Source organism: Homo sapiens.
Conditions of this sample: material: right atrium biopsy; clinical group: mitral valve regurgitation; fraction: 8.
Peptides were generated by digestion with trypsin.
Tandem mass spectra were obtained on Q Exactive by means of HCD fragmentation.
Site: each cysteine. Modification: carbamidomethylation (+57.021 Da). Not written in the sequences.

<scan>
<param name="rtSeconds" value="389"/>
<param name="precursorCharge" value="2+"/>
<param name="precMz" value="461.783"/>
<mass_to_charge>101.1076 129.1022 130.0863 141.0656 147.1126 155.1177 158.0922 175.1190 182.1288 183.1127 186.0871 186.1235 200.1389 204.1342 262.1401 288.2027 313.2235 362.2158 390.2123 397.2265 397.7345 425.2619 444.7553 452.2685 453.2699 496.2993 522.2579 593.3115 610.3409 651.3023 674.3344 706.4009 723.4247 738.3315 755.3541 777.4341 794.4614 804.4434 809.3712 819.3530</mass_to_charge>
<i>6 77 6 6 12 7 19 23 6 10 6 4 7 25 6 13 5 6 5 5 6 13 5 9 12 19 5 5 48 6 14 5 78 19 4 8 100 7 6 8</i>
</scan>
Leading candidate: KALNAHLR
Confidence: 99%
Competing matches: nothing close
Mods: none; Molecular formula: C40H71N15O10; Monoisotopic mass: 921.5508 Da; Share of listed intensity explained: 62%; Protein match: Probable D-lactate dehydrogenase, mitochondrial (LDHD, Q86WU2); Organism: Homo sapiens
Fragment matches:
* 101.1076 = a1
* 158.0922 = y1-NH3
* 175.1190 = y1
* 182.1288 = b2-H2O
* 183.1127 = b2-NH3
* 186.0871 = internal NA
* 200.1389 = b2
* 288.2027 = y2
* 313.2235 = b3
* 362.2158 = y6++
* 397.7345 = y7++
* 425.2619 = y3
* 453.2699 = p-NH3++
* 496.2993 = y4
* 593.3115 = y5-NH3
* 610.3409 = y5
* 706.4009 = y6-NH3
* 723.4247 = y6
* 777.4341 = y7-NH3
* 794.4614 = y7